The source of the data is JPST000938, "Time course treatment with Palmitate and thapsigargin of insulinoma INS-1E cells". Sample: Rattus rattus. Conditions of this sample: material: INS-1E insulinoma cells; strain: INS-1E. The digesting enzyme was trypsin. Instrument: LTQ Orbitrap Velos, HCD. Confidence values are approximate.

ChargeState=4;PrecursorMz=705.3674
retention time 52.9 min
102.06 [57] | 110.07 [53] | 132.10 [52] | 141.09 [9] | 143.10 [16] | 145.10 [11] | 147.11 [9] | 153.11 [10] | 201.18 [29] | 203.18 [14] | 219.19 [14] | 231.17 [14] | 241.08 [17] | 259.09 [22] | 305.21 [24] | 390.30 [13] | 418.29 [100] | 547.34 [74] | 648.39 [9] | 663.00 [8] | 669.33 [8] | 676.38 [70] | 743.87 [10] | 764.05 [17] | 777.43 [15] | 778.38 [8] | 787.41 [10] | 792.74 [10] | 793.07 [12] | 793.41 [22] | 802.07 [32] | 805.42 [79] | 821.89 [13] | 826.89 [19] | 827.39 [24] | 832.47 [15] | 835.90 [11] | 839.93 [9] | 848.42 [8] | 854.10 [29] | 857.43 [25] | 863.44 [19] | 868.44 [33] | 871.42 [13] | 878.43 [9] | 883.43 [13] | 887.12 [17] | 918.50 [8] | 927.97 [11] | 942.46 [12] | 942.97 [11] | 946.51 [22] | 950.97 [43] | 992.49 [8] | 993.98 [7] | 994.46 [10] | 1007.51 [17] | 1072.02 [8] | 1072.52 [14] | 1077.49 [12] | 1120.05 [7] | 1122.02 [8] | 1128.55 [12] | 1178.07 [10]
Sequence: [iTRAQ8plex]-IEEELGEEARFAGHNFRNPSVL
Match confidence: 99%
Alternative assignments: none close
Calculated mass: 2817.4353 Da | Intensity explained: 66% | Bond coverage: 13 of 21 | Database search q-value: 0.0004 | Protein match: Gamma-enolase (Eno2, P07323) | Residues: 413-434 | Order not shown by the fragments: G6-A12, F16-R17, P19-S20
What each peak is: E immonium 102.06 | H immonium 110.07 | y1 132.10 | y2 231.17 | int. EE-H2O 241.08 | int. EE 259.09 | tag ion 305.21 | a1 390.30 | b1 418.29 | b2 547.34 | a3 648.39 | b15 3+ 663.00 | b3 676.38 | b17 3+ 764.05 | a4 777.43 | b4-H2O 787.41 | b18 3+ 802.07 | b4 805.42 | y7 832.47 | b12 2+ 839.93 | b20 3+ 863.44 | b13 2+ 868.44 | b5 918.50 | b14-H2O 2+ 927.97 | y17-NH3 2+ 942.46 | y17-NH3 2+ isotope 942.97 | y8 946.51 | y17 2+ 950.97 | b15 2+ 993.98 | y18 2+ 1007.51